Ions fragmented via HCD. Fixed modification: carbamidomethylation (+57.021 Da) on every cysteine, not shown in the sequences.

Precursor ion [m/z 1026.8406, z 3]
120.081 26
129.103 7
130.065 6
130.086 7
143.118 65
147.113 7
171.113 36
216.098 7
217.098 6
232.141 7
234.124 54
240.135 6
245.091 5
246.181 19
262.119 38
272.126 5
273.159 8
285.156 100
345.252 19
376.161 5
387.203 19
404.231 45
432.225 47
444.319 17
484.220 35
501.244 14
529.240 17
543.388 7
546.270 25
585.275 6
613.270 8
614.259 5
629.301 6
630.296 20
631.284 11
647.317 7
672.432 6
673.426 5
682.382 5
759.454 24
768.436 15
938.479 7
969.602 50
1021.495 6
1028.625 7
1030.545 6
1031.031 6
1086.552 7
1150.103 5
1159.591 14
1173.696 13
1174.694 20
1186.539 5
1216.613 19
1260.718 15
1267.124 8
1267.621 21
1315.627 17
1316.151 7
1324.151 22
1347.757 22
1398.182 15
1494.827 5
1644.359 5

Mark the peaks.
120.081 is F immonium, 129.103 is y1-H2O, 130.086 is y1-NH3, 143.118 is a2, 147.113 is y1, 171.113 is b2, 216.098 is NT internal, 234.124 is NF-CO internal, 246.181 is y2, 262.119 is NF internal, 285.156 is b3, 345.252 is y3, 376.161 is NFN internal, 404.231 is a4, 432.225 is b4, 444.319 is y4, 529.240 is b5-NH3, 543.388 is y5, 546.270 is b5, 629.301 is b6-H2O, 630.296 is b6-NH3, 647.317 is b6, 672.432 is y6, 759.454 is y7, 938.479 is y17^2, 969.602 is y9, 1030.545 is y19^2, 1173.696 is y11, 1186.539 is b11-NH3, 1216.613 is y22^2, 1260.718 is y12, 1267.124 is y23^2, 1267.621 is y23^2 isotope, 1315.627 is y24-NH3^2, 1324.151 is y24^2, 1347.757 is y13, 1494.827 is y14

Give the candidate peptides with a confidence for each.
1) GLNFNTDEQALEDHFSSFGPISEVVVVK 99%

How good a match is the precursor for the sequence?
The expected m/z is 1026.8400, making the error +0.6 ppm.

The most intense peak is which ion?
The m/z 285.156 peak is b3, meaning the first 3 residues (GLN), charge 1+.